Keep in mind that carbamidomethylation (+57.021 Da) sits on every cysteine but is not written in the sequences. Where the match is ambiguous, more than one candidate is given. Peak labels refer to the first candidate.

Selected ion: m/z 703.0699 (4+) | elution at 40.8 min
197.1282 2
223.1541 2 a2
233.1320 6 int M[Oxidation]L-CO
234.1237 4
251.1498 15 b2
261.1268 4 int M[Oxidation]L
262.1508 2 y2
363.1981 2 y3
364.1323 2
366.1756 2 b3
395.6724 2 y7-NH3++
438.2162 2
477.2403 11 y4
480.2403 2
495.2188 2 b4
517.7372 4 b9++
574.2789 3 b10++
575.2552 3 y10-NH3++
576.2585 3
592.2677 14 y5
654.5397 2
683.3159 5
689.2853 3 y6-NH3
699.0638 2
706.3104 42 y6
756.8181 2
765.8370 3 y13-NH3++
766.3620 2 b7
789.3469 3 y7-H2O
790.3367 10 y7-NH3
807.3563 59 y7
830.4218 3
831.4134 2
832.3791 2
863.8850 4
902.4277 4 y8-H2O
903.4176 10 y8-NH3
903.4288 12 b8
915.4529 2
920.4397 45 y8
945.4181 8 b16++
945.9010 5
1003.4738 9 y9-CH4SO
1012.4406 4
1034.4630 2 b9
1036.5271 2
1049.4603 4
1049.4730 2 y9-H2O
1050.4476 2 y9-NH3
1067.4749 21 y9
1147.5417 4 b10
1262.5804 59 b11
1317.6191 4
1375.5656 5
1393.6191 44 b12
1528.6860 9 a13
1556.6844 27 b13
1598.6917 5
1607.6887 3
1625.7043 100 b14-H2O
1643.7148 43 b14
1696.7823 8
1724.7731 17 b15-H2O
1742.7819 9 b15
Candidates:
  LHDELTGHMLDMYSVM[Oxidation]LTNDNTSR, confident
PTMs: oxidation on M16; Formula: C116H185N33O42S3; Monoisotopic mass: 2808.2517 Da; Error: -0.4 ppm; Explained intensity: 89%; Order taken from the database: L1-H2, L5-G7, S23-R24

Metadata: The protein sample was treated with trypsin for digestion. These spectra were measured on Q Exactive Plus.